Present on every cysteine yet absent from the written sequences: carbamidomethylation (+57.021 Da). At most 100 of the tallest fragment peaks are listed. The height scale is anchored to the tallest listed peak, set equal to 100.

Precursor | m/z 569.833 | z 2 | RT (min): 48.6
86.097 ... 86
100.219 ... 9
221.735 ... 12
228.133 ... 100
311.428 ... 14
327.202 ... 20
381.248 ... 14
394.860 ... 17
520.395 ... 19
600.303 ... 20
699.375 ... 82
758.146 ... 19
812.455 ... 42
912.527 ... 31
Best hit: INVIVDNVPR (prob. 0.85)
Chemical formula: C50H87N15O15
Calculated mass: 1137.6506 Da
Cleavages seen: 4 of 9
Precursor neutral mass: 1137.651 Da
Stretches of unproven order: I1-N2, D6-R10
Fragment matches:
m/z 228.133: b2
m/z 86.097: immonium L/I
m/z 699.375: y6
m/z 812.455: y7
m/z 600.303: y5
m/z 327.202: b3

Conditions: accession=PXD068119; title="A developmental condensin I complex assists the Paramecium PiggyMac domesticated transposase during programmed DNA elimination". The sample was taken from Paramecium tetraurelia. The proteins had been digested by trypsin. The instrument in this experiment was timsTOF Pro 2.